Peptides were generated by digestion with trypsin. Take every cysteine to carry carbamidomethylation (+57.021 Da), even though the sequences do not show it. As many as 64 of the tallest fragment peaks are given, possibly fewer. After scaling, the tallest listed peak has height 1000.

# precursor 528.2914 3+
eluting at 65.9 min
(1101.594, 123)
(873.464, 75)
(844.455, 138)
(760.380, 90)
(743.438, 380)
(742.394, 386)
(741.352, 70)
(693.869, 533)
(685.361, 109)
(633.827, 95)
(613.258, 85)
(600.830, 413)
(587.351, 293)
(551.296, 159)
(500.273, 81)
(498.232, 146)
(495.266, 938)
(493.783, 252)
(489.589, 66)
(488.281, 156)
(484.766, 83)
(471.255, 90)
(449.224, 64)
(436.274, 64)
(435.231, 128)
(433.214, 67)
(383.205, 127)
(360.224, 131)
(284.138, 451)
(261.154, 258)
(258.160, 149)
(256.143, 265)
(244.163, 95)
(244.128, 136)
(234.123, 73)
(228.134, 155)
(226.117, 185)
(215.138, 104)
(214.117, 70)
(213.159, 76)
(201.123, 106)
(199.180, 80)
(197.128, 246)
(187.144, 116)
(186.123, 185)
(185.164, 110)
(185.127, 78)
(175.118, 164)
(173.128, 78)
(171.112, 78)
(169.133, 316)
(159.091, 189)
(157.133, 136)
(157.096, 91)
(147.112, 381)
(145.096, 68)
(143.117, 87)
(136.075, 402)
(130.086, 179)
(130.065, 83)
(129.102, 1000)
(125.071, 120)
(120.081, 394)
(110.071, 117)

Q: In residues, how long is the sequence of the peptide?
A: The peptide has 14 residues.

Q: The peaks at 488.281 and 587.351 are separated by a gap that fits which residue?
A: The gap equals 99.070 and corresponds to valine (V), which has a residue mass of 99.068.

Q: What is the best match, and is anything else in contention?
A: VPWVDDKGVVQVNK (0.99)

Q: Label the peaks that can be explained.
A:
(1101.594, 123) [y10]
(873.464, 75) [unknown]
(844.455, 138) [unknown]
(760.380, 90) [unknown]
(743.438, 380) [y7]
(742.394, 386) [y13(2+)]
(741.352, 70) [int(PWVDDK)]
(693.869, 533) [y12(2+)]
(685.361, 109) [y12-NH3(2+)]
(633.827, 95) [unknown]
(613.258, 85) [int(PWVDD)]
(600.830, 413) [y11(2+)]
(587.351, 293) [y5]
(551.296, 159) [y10(2+)]
(500.273, 81) [unknown]
(498.232, 146) [int(PWVD)]
(495.266, 938) [y13(3+)]
(493.783, 252) [y9(2+)]
(489.589, 66) [unknown]
(488.281, 156) [y4]
(484.766, 83) [unknown]
(471.255, 90) [y4-NH3]
(449.224, 64) [b8(2+)]
(436.274, 64) [y8(2+)]
(435.231, 128) [unknown]
(433.214, 67) [unknown]
(383.205, 127) [b3]
(360.224, 131) [y3]
(284.138, 451) [int(PW)]
(261.154, 258) [y2]
(258.160, 149) [unknown]
(256.143, 265) [int(PW-CO)]
(244.163, 95) [unknown]
(244.128, 136) [y2-NH3]
(234.123, 73) [unknown]
(228.134, 155) [int(VQ)]
(226.117, 185) [unknown]
(215.138, 104) [unknown]
(214.117, 70) [int(VN)]
(213.159, 76) [unknown]
(201.123, 106) [unknown]
(199.180, 80) [unknown]
(197.128, 246) [b2]
(187.144, 116) [unknown]
(186.123, 185) [int(KG)]
(185.164, 110) [unknown]
(185.127, 78) [unknown]
(175.118, 164) [unknown]
(173.128, 78) [unknown]
(171.112, 78) [unknown]
(169.133, 316) [a2]
(159.091, 189) [imm W]
(157.133, 136) [unknown]
(157.096, 91) [int(GV)]
(147.112, 381) [y1]
(145.096, 68) [unknown]
(143.117, 87) [unknown]
(136.075, 402) [unknown]
(130.086, 179) [y1-NH3]
(130.065, 83) [unknown]
(129.102, 1000) [y1-H2O]
(125.071, 120) [unknown]
(120.081, 394) [unknown]
(110.071, 117) [unknown]